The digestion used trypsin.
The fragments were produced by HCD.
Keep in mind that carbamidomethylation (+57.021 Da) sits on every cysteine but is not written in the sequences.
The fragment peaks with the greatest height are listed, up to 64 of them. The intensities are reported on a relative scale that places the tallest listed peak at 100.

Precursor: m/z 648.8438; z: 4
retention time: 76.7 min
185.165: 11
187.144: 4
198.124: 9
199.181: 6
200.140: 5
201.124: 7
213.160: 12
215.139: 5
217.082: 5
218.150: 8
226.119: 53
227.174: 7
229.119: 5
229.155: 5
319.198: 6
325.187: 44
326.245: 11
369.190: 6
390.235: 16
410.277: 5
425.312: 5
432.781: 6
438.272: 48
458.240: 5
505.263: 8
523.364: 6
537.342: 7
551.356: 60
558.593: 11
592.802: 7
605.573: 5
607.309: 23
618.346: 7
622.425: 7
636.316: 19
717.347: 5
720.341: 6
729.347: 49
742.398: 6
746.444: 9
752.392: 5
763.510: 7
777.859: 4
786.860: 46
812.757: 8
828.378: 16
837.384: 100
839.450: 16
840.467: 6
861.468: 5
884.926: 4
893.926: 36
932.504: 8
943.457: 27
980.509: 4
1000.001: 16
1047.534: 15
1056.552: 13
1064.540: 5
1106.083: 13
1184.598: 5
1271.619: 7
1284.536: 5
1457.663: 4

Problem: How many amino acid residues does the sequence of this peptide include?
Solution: A total of 25 residues.

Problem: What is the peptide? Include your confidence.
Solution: {"GVPQVLIVITDGESHDADKLN(+0.98)ATAK": "almost certain"}

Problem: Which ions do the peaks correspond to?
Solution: y2 218.15 | y3 319.20 | y4 390.24 | y5 505.26 | y6 618.35 | y7 746.44 | y8 861.47 | y9 932.50 | y10 1047.53 | y11 1184.60 | y11++ 592.80 | y12 1271.62 | y12++ 636.32 | y14++ 729.35 | y15++ 786.86 | y16++ 837.38 | y16+++ 558.59 | y17++ 893.93 | y18++ 943.46 | y19++ 1000.00 | y20++ 1056.55 | y21++ 1106.08 | y23+++ 812.76 | y2-H2O 200.14 | y2-NH3 201.12 | y9-NH3++ 458.24 | y14-H2O++ 720.34 | y15-H2O++ 777.86 | y16-H2O++ 828.38 | y17-H2O++ 884.93 | internal VL-CO 185.17 | internal IT-CO 187.14 | internal PQ-CO 198.12 | internal LI-CO 199.18 | internal VL 213.16 | internal IT 215.14 | internal TD 217.08 | internal PQ 226.12 | internal LI 227.17 | internal LN(+0.98) 229.12 | internal VPQ 325.19 | internal VLI 326.25 | internal VLIV 425.31 | internal PQVL 438.27 | internal PQVLI 551.36

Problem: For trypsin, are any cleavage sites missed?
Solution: Count: 1. Location: after K19.